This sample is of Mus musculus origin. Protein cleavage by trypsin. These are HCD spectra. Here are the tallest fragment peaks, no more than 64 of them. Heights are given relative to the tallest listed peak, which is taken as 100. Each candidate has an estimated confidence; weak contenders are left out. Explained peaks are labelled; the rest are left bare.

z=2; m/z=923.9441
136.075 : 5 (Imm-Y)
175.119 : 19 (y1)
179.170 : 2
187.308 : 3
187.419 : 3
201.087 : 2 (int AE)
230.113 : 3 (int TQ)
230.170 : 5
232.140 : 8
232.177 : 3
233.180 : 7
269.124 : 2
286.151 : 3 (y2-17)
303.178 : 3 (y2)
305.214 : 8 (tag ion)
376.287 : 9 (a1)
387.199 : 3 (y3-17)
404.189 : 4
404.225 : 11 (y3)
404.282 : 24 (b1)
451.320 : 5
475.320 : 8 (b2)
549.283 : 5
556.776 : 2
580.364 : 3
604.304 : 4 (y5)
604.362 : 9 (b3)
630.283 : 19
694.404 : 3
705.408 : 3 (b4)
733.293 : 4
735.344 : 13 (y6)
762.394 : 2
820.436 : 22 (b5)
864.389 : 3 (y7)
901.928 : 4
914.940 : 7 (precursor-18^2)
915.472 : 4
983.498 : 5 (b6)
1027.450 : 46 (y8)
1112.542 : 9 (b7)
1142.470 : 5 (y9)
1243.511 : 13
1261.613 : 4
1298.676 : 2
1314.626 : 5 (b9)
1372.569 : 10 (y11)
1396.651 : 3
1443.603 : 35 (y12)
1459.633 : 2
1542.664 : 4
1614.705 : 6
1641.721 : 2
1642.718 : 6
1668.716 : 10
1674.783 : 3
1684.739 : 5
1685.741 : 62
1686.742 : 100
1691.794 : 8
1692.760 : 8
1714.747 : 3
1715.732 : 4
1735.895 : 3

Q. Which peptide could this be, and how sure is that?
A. (tmtpro)-VAETDYEMAETQR, probability 99%

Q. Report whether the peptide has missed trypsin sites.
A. The peptide contains none.

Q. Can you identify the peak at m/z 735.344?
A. It is y6 at m/z 735.344: the last 6 residues (MAETQR), charge 1+.